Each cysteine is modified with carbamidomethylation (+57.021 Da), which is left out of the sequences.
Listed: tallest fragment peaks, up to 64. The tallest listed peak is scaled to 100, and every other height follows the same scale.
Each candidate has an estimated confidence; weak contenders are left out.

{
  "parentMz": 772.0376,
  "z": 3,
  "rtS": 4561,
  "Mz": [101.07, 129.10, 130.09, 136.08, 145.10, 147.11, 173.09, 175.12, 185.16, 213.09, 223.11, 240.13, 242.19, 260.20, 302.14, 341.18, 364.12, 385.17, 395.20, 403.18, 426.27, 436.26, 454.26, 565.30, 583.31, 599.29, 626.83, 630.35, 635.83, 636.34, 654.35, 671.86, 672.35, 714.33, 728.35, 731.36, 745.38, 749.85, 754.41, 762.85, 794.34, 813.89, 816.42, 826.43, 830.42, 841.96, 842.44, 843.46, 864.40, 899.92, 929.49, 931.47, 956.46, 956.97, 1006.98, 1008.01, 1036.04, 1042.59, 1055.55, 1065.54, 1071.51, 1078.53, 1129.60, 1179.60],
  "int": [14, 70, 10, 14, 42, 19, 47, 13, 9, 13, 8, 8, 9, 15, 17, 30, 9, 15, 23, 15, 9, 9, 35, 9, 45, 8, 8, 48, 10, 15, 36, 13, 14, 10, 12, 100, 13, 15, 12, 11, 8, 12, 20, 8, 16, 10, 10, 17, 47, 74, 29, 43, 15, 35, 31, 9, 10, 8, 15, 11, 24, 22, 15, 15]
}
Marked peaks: {"y(16)++": 899.92, "y(15)++": 864.40, "b(2)+": 173.09, "a(2)+": 145.10, "y(17)++ isotope": 956.97, "y(18)++": 1006.98, "y(19)++": 1071.51, "y(3)+": 395.20, "b(8)+": 816.42, "b(3)+": 302.14, "y(17)++": 956.46, "b(4)+": 403.18, "y(13)++": 749.85, "b(4)-H2O+": 385.17, "immonium Y": 136.08, "immonium Q": 101.07, "y(1)+": 175.12, "y(14)++": 813.89, "y(12)++": 714.33, "y(10)++": 599.29}
Leading candidate: TAETLATQATETRPDFADGYR, high, 99%
Chemical formula: C98H152N28O37
Error: +1.6 ppm
Explained intensity: 37%
Bond coverage: 11 of 20
Order not fixed by the main ion series: T1-A2, T10-E11, T12-D18, G19-Y20

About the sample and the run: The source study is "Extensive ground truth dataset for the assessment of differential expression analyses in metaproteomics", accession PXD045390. The peptides result from digestion with trypsin. Instrument and fragmentation method: Orbitrap Exploris 480, HCD.